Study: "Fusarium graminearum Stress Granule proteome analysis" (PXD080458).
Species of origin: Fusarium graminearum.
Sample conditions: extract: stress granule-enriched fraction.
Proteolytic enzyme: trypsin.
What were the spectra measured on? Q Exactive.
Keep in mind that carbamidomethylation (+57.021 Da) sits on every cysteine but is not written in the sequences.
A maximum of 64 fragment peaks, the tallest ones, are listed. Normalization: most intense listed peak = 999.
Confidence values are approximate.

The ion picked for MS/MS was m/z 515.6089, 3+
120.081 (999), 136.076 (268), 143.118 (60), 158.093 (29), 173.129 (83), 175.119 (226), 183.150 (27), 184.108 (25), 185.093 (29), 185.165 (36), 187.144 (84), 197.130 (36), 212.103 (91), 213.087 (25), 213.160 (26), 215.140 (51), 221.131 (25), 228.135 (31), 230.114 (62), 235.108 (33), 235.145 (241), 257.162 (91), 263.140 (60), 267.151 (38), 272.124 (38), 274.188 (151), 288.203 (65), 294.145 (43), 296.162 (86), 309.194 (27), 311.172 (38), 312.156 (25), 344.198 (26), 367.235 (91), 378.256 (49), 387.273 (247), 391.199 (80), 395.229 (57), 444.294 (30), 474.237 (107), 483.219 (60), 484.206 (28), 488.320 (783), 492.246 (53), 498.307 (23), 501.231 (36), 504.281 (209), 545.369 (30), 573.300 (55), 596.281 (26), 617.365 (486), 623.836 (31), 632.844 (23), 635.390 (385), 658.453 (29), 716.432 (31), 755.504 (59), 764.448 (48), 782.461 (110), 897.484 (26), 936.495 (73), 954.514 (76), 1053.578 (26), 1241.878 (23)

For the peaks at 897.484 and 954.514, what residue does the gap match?
Difference 57.030, in line with glycine (G) (residue mass 57.021).

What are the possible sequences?
- YVQTVGDFFTIVR	high, 99%

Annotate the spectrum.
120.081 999 Imm-F
136.076 268 Imm-Y
143.118 60 none
158.093 29 y1-NH3+
173.129 83 none
175.119 226 y1+
183.150 27 none
184.108 25 none
185.093 29 none
185.165 36 int IV-CO
187.144 84 int TI-CO
197.130 36 int TI-H2O
212.103 91 int QT-H2O
213.087 25 none
213.160 26 int IV
215.140 51 int TI
221.131 25 none
228.135 31 int VQ
230.114 62 int QT
235.108 33 none
235.145 241 a2+
257.162 91 y2-NH3+
263.140 60 b2+
267.151 38 none
272.124 38 int VGD
274.188 151 y2+
288.203 65 none
294.145 43 none
296.162 86 none
309.194 27 y5-H2O++
311.172 38 none
312.156 25 none
344.198 26 none
367.235 91 none
378.256 49 none
387.273 247 y3+
391.199 80 b3+
395.229 57 none
444.294 30 none
474.237 107 b4-H2O+
483.219 60 none
484.206 28 none
488.320 783 y4+
492.246 53 b4+
498.307 23 none
501.231 36 none
504.281 209 none
545.369 30 none
573.300 55 b5-H2O+
596.281 26 none
617.365 486 none
623.836 31 none
632.844 23 y11-H2O++
635.390 385 y5+
658.453 29 none
716.432 31 none
755.504 59 none
764.448 48 y6-H2O+
782.461 110 y6+
897.484 26 y7+
936.495 73 y8-H2O+
954.514 76 y8+
1053.578 26 y9+
1241.878 23 none

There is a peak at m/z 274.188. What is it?
The peak at m/z 274.188 is y2+: the last 2 residues (VR), charge 1+.

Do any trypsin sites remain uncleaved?
None present.

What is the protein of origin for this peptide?
Sterol 24-C-methyltransferase ERG6A (FG02783.1, I1RGC4, Gibberella zeae), residues 307 to 319.